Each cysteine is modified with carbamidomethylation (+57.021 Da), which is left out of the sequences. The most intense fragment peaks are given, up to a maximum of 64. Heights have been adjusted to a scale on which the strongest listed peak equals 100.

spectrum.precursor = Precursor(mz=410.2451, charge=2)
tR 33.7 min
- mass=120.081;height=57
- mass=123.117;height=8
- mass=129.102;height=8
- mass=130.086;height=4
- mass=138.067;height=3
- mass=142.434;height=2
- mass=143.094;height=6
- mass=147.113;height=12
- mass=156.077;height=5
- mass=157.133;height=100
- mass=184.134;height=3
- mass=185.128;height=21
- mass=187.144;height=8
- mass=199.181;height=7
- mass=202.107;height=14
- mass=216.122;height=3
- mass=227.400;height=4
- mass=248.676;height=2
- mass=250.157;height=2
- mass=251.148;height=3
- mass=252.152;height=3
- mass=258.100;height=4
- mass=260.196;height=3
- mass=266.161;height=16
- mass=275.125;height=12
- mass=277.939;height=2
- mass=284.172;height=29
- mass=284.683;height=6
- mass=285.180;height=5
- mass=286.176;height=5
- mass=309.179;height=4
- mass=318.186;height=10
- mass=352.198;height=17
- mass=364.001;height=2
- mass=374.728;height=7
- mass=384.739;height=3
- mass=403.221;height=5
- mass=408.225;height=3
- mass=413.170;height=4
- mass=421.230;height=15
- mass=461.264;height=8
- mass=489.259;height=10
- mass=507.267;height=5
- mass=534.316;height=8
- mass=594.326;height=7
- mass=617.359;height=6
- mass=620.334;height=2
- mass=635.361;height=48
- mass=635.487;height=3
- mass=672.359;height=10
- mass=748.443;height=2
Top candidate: AITLHHK (prob. 99%)
Modified residues: none | Chemical formula: C37H62N12O9 | Intensity explained: 64% | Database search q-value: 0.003 | Protein match: Bifunctional polymyxin resistance protein ArnA (arnA, Q8XDZ3) | Protein positions: 158-164 | Protein's organism: Escherichia coli | Precursor neutral mass: 818.476 Da
Interpreted peaks:
157.133 → a2
635.361 → y5
284.172 → y2
185.128 → b2
352.198 → int(TLH)
266.161 → y2-18
421.230 → y3
275.125 → int(HH)
147.113 → y1
489.259 → int(TLHH)
318.186 → y5(2+)
534.316 → y4
129.102 → y1-18
374.728 → y6(2+)
617.359 → y5-18
286.176 → b3
403.221 → y3-18
309.179 → y5-18(2+)
130.086 → y1-17
251.148 → int(LH)
748.443 → y6

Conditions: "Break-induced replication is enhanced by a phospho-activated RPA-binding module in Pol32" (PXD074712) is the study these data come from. The study's record names Escherichia coli and Saccharomyces cerevisiae. Sample conditions: material: recombinant Trx-Pol32 RBM (aa 248-264) fusion protein expressed in E. coli; treatment: in vitro kinase reaction with TAP-tagged Cdc5. Peptides were produced with trypsin as the protease. The mass spectrometer used was Orbitrap Exploris 480, with HCD as the fragmentation method.